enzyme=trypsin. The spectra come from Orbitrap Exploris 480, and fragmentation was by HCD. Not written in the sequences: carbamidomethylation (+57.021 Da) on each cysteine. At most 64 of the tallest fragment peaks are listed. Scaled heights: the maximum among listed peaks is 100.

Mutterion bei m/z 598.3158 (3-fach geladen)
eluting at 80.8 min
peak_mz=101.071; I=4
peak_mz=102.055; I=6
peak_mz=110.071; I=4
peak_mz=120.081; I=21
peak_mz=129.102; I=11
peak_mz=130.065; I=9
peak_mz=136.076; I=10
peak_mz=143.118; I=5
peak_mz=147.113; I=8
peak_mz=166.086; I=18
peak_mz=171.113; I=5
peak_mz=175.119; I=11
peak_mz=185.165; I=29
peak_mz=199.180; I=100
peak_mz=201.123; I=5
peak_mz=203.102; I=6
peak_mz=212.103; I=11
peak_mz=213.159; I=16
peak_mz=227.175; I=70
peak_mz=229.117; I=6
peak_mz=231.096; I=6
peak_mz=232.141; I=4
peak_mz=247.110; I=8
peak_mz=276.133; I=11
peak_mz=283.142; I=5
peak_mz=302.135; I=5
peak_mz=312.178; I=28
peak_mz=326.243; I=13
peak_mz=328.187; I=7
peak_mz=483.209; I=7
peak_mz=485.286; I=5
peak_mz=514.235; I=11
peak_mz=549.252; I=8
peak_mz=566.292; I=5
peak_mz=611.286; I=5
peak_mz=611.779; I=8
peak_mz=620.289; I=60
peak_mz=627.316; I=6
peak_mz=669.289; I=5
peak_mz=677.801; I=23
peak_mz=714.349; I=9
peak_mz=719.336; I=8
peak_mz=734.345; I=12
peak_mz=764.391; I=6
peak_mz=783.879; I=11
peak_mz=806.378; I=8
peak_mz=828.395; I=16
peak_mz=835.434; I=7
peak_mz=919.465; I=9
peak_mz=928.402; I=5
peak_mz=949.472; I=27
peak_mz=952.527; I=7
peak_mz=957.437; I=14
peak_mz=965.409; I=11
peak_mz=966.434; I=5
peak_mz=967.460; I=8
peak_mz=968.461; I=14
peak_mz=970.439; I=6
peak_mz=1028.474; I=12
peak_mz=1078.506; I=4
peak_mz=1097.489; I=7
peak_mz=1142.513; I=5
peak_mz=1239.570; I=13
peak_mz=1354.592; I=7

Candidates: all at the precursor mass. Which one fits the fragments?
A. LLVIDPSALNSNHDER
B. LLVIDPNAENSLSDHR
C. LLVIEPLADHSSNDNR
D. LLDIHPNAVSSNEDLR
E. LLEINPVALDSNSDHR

Candidate B. Tally of matched b and y ions: 10 for A, 17 for B, 7 for C, 4 for D and 5 for E.

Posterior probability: 90%
Matched peaks: 199.180 a2 | 227.175 b2 | 620.289 y11^2 | 185.165 int LV-CO | 312.178 y2 | 677.801 y12^2 | 213.159 int LV | 828.395 y7 | 957.437 y8 | 326.243 b3 | 1239.570 y11 | 1028.474 y9 | 734.345 y13^2 | 783.879 y14^2 | 212.103 int PN | 514.235 y4 | 175.119 y1 | 714.349 y6 | 611.779 y11-NH3^2 | 328.187 int VID | 1354.592 y12 | 627.316 y5 | 102.055 immonium E | 229.117 int ID | 669.289 y12-NH3^2 | 1142.513 y10 | 283.142 int PNA | 611.286 y11-H2O^2 | 201.123 int SL | 110.071 immonium H
Likely interfering peptide: VM[Oxidation]NADRFDLV, charge 2, m/z 598.29; its peaks: 247.110 b2 | 764.391 y6 | 835.434 y7 | 949.472 y8 | 965.409 b8